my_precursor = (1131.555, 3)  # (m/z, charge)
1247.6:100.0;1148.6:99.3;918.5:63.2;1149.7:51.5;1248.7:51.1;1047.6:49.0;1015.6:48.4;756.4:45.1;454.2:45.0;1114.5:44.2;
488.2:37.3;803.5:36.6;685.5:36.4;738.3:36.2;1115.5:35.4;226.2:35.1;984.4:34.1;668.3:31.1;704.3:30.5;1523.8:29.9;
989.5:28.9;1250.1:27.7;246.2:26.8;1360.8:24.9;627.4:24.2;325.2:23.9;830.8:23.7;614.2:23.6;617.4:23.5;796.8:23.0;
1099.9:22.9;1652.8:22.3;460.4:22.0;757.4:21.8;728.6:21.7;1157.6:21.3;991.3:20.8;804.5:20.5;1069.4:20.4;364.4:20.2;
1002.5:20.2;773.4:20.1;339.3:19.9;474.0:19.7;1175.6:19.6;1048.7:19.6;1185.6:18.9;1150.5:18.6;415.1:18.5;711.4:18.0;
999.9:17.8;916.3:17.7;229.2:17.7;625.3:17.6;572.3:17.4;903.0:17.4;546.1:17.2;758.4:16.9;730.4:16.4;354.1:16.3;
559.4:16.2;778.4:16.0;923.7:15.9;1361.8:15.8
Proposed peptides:
- ELVDDLAMQVAAC(cam)PQVEYLVTEDVSEEIVK (99%)
Modifications: carbamidomethylation on C13
Molecular formula: C147H238N34O53S2
Explained intensity: 58%
Bonds covered: 20 of 29
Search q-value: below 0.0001
Order not shown by the fragments: E1-D5, M8-Q9, P14-V16, E27-I28, V29-K30
Assignments: y2-NH3 or b4++ (229.2), y2 (246.2), y4 (488.2), b5 (572.3), y5 (617.4), b6 (685.5), y6 (704.3), b7 (756.4), b7 isotope (757.4), y7 (803.5), y7 isotope (804.5), y8 (918.5), y17++ (989.5), b9 (1015.6), y9 (1047.6), y9 isotope (1048.7), y18++ (1069.4), b10 (1114.5), b10 isotope (1115.5), y10 (1148.6), y10 isotope (1149.7), a11 (1157.6), b11 (1185.6), y11 (1247.6), y11 isotope (1248.7), y12 (1360.8), y12 isotope (1361.8), y13 (1523.8), y14 (1652.8)

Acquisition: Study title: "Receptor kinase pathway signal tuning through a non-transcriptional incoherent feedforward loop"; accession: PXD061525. Material from Arabidopsis thaliana was analysed. The study asks how CLE45 peptide signalling through the receptor kinase BAM3 regulates its downstream effector MAKR5 in Arabidopsis vascular development. MAKR5-GFP was immunoprecipitated from wild-type or bam3-2 backgrounds after mock or CLE45 treatment in three experiments (roots, seedlings, VISUAL-assay cotyledons). Interactors and MAKR5 phosphorylation were analysed by LC-MS/MS. Digestion of the proteins employed trypsin. The instrument in this experiment was Orbitrap Fusion. Fragments were measured at unit resolution, so match them within 0.5 m/z.